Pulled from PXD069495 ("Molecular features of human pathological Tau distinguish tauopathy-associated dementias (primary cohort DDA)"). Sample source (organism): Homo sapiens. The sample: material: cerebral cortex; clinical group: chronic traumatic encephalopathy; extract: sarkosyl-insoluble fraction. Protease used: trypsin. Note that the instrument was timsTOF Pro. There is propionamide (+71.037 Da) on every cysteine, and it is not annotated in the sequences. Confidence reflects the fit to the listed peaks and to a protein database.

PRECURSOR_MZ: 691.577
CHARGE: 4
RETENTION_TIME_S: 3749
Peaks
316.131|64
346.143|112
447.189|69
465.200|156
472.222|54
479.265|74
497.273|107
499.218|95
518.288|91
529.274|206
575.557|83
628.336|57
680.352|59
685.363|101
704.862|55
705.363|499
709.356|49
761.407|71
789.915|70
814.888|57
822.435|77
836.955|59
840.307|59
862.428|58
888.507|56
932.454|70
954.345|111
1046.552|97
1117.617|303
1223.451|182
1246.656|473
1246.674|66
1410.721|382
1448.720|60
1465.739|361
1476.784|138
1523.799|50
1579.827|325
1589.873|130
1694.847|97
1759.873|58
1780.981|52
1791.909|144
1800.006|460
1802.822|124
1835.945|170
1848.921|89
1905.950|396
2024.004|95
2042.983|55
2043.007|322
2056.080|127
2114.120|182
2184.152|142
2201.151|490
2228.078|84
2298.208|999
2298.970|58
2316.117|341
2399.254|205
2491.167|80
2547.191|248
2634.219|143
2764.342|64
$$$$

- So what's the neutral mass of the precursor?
  2762.279 Da; that is (m/z − 1.00728) times 4.

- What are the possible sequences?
  ESGCSWHGGPDGLYEYLRPSGTPAR
P(correct): 99%

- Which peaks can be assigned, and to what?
  685.36: y7 | 1117.62: y10 | 1246.66: y11 | 705.36: y12++ | 1579.83: y14 | 1694.85: y15 | 1791.91: y16 | 1848.92: y17 | 1905.95: y18 | 2043.01: y19 | 2316.12: y21 | 2547.19: y23 | 2634.22: y24 | 840.31: b7-H2O | 954.35: b9-H2O | 1223.45: b12-H2O

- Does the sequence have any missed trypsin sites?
  Zero.

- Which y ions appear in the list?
  y7, y10, y11, y12, y14, y15, y16, y17, y18, y19, y21, y23 and y24.

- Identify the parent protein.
  Aldehyde dehydrogenase family 16 member A1 (ALDH16A1, Q8IZ83), residues 469 to 493.

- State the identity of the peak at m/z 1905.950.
  At m/z 1905.950 the ion is y18, which denotes the last 18 residues (GGPDGLYEYLRPSGTPAR), charge 1+.